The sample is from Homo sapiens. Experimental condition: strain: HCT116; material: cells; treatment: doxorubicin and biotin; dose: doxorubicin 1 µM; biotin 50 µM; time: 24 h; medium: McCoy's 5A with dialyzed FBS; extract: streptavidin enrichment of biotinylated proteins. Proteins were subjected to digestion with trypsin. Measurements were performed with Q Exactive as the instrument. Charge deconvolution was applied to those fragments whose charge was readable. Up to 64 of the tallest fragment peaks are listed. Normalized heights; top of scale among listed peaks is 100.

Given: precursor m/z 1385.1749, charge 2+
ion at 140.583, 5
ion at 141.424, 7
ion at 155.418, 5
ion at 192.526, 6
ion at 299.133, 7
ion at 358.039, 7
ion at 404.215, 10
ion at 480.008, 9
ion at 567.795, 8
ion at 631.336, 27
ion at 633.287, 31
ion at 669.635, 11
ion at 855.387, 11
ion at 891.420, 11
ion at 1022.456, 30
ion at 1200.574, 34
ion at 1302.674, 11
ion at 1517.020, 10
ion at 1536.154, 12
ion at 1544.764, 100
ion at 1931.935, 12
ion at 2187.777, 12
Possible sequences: {"ELQPSNLEADQPLQAIMEMGAVAADK": "60%"}
Fragment matches:
ion at 140.583, 5 "none"
ion at 141.424, 7 "none"
ion at 155.418, 5 "none"
ion at 192.526, 6 "none"
ion at 299.133, 7 "internal PSN"
ion at 358.039, 7 "none"
ion at 404.215, 10 "y4"
ion at 480.008, 9 "none"
ion at 567.795, 8 "none"
ion at 631.336, 27 "y7"
ion at 633.287, 31 "none"
ion at 669.635, 11 "none"
ion at 855.387, 11 "none"
ion at 891.420, 11 "y9"
ion at 1022.456, 30 "y10"
ion at 1200.574, 34 "none"
ion at 1302.674, 11 "none"
ion at 1517.020, 10 "none"
ion at 1536.154, 12 "none"
ion at 1544.764, 100 "y15"
ion at 1931.935, 12 "none"
ion at 2187.777, 12 "none"